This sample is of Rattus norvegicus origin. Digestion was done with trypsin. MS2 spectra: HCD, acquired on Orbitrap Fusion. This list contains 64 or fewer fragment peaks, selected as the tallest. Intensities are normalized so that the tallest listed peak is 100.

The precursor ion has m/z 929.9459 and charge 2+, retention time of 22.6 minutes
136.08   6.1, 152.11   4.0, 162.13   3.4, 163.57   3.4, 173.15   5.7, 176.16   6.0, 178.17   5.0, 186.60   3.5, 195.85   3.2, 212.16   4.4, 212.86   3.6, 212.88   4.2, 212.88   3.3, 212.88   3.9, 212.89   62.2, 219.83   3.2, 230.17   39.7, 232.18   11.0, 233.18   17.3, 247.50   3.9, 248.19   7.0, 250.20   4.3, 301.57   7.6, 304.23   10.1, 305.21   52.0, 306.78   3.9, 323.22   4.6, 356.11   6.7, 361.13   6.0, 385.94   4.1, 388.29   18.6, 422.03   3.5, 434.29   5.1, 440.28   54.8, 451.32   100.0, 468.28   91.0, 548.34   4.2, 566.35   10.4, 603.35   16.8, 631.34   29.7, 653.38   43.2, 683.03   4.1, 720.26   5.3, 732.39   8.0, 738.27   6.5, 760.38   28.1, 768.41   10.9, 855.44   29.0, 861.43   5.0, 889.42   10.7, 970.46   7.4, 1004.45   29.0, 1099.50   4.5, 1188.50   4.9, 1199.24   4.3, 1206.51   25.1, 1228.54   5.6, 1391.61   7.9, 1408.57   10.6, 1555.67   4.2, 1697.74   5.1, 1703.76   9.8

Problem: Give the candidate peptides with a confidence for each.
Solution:
#1 (tmtpro)-YYEEDSDSDK(tmtpro)	0.99

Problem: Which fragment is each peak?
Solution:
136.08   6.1 [imm(Y)], 152.11   4.0 [?], 162.13   3.4 [?], 163.57   3.4 [?], 173.15   5.7 [?], 176.16   6.0 [?], 178.17   5.0 [?], 186.60   3.5 [?], 195.85   3.2 [?], 212.16   4.4 [?], 212.86   3.6 [?], 212.88   4.2 [?], 212.88   3.3 [?], 212.88   3.9 [?], 212.89   62.2 [?], 219.83   3.2 [?], 230.17   39.7 [?], 232.18   11.0 [?], 233.18   17.3 [?], 247.50   3.9 [?], 248.19   7.0 [?], 250.20   4.3 [?], 301.57   7.6 [?], 304.23   10.1 [?], 305.21   52.0 [tag ion], 306.78   3.9 [?], 323.22   4.6 [?], 356.11   6.7 [?], 361.13   6.0 [?], 385.94   4.1 [?], 388.29   18.6 [?], 422.03   3.5 [?], 434.29   5.1 [y1-NH3], 440.28   54.8 [a1], 451.32   100.0 [y1], 468.28   91.0 [b1], 548.34   4.2 [y2-H2O], 566.35   10.4 [y2], 603.35   16.8 [a2], 631.34   29.7 [b2], 653.38   43.2 [y3], 683.03   4.1 [?], 720.26   5.3 [?], 732.39   8.0 [a3], 738.27   6.5 [?], 760.38   28.1 [b3], 768.41   10.9 [y4], 855.44   29.0 [y5], 861.43   5.0 [a4], 889.42   10.7 [b4], 970.46   7.4 [y6], 1004.45   29.0 [b5], 1099.50   4.5 [y7], 1188.50   4.9 [b7-H2O], 1199.24   4.3 [?], 1206.51   25.1 [b7], 1228.54   5.6 [y8], 1391.61   7.9 [y9], 1408.57   10.6 [b9], 1555.67   4.2 [?], 1697.74   5.1 [?], 1703.76   9.8 [?]

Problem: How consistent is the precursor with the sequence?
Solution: Error in ppm: +0.4 (calculated m/z 929.9456).

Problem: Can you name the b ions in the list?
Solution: b1, b2, b3, b4, b5, b7 and b9.

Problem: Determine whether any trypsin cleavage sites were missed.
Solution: No.

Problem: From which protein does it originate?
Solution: RING-type E3 ubiquitin transferase (Pja1, A0A8I6AEG5), residues 350 to 359.